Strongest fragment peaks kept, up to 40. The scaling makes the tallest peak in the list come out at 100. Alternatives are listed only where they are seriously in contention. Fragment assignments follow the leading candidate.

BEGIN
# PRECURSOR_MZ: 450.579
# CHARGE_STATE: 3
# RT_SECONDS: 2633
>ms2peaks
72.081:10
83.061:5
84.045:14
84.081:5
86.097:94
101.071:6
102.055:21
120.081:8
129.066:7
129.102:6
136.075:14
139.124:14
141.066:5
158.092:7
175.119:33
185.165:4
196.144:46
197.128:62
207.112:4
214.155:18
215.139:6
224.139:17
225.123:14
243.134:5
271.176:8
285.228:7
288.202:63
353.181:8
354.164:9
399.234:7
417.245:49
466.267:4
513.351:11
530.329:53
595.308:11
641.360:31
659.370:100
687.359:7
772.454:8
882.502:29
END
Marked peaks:
* 86.10 = imm L/I
* 197.13 = b2-H2O
* 136.08 = imm Y
* 513.35 = y4
* 129.10 = y1-H2O
* 215.14 = b2
* 84.08 = imm K-NH3
Candidate sequences: {"ITAYLC[Carbamidomethyl]DPLRK": "60%"}
Measured neutral mass: 1348.715 Da
Apparently also in the isolation window: QLEIEIR/2 at m/z 450.76, with y1 175.12, y2 288.20, y3 417.25, y4 530.33, y5 659.37, y6 772.45

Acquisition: In terms of species, the sample is from Schistosoma mansoni. Recorded for this sample: material: esophageal fragment of adult worm; time: adult, 45 days after mouse infection. Proteins were digested with trypsin. The instrument in this experiment was Q Exactive HF.